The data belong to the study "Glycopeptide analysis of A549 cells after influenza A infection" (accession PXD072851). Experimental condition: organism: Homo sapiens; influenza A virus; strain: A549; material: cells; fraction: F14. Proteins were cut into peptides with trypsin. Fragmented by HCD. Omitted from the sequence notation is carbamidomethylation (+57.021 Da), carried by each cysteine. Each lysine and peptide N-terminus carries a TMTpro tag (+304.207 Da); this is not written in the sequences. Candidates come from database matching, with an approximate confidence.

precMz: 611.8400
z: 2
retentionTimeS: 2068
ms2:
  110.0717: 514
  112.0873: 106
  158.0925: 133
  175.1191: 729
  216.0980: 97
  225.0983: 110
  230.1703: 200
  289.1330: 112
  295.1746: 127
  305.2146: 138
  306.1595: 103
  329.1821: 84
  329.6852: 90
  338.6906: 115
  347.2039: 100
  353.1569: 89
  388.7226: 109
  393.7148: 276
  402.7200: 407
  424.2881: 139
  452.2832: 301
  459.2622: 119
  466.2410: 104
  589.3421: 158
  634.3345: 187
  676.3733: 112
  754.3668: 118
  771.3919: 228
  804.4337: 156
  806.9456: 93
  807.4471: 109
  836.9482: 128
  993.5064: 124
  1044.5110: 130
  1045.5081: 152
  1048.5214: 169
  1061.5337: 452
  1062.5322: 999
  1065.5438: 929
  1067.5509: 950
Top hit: FHSQLMR (0.99)
PTMs: only the fixed ones
Molecular formula: C48[13C]7H88N14[15N]2O13S
Error: +3.4 ppm
Intensity explained: 45%
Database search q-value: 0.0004
Protein: Signal recognition particle 9 kDa protein (SRP9, P49458)
Protein's organism: Homo sapiens
Precursor neutral mass: 1221.665 Da
What each peak is: 175.1191 is y1 | 110.0717 is imm. H | 402.7200 is b4²⁺ | 452.2832 is b1 | 393.7148 is b4-H2O²⁺ | 771.3919 is y6 | 634.3345 is y5 | 589.3421 is b2 | 804.4337 is b4 | 424.2881 is a1 | 305.2146 is whole tag | 158.0925 is y1-NH3 | 459.2622 is b5²⁺ | 754.3668 is y6-NH3 | 289.1330 is y2-NH3 | 676.3733 is b3 | 112.0873 is imm. R-NH3 | 466.2410 is int HSQL | 306.1595 is y2 | 353.1569 is int HSQ | 329.1821 is int SQL